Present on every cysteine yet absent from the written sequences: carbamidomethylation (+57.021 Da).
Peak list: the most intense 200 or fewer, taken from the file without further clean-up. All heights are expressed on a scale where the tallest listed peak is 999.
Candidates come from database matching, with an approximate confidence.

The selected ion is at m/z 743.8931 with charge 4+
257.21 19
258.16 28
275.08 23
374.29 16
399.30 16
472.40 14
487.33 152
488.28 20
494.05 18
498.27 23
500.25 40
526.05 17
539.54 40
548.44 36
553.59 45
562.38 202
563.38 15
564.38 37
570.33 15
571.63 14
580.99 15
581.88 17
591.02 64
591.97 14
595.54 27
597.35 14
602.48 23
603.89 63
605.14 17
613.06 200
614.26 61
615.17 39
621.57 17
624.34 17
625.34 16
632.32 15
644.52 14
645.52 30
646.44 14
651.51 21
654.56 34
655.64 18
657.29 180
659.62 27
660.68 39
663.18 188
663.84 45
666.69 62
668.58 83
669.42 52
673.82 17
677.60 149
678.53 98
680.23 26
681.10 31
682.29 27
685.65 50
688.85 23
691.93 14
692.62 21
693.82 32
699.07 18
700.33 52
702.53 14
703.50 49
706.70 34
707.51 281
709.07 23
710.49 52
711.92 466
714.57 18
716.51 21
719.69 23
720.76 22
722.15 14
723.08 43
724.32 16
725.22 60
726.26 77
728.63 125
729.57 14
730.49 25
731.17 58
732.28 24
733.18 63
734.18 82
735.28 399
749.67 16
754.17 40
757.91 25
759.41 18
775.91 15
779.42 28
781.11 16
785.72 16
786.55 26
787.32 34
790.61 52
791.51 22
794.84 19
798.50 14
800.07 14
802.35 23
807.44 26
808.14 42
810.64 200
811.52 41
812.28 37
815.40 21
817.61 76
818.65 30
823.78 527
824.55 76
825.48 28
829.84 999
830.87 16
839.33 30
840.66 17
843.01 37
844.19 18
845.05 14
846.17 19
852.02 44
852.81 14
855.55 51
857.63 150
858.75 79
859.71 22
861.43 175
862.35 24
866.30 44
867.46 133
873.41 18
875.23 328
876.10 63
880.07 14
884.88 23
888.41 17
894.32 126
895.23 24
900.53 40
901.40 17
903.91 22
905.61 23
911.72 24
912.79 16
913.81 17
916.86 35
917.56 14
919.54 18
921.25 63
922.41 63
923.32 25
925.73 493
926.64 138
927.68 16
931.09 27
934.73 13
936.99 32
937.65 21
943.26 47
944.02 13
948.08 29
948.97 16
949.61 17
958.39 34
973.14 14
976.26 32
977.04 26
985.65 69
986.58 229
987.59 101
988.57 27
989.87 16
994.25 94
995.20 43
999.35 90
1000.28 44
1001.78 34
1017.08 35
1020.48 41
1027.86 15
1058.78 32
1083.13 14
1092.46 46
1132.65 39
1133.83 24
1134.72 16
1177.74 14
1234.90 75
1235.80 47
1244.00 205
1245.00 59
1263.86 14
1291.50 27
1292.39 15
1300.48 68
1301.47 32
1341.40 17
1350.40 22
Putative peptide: EIRTPIFEHTELFARGVGESTDIVQK
Confidence: 99%
Mods: none
Formula: C132H210N36O42
Theoretical neutral mass: 2971.5403 Da
Mass error: +1.0 ppm
Protein's organism: Bacillus subtilis
Neutral mass: 2971.543 Da
Stretches of unproven order: E1-T4, P5-I6, F13-R15, G16-V17, G18-E19, V24-K26
Identified fragments: 487.33 [y4]; 602.48 [y5]; 703.50 [y6]; 790.61 [y7]; 1132.65 [y11]; 810.64 [y15^2]; 875.23 [y16^2]; 925.73 [y17^2]; 994.25 [y18^2]; 663.18 [y18^3]; 500.25 [b4]; 710.49 [b6]; 857.63 [b7]; 986.58 [b8]; 613.06 [b10^2]; 677.60 [b11^2]; 734.18 [b12^2]; 999.35 [b17^2]; 728.63 [b19^3]; 1244.00 [b22^2]; 829.84 [b22^3]; 867.46 [b23^3]; 562.38 [b9^2 or b14^3]; 488.28 [y4 M+1]; 791.51 [y7 M+1]; 858.75 [b7 M+1]; 987.59 [b8 M+1]; 1133.83 [y11 M+1]

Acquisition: Sampled organism(s): Bacillus subtilis subsp. subtilis str. 168. Sample conditions: strain: 168 trp+; material: cells (intracellular proteins); extract: Lys-C digest; method: LTQ Orbitrap Elite, CID. MS/MS fragmentation: CID. Fragment m/z values are accurate only to about 0.5.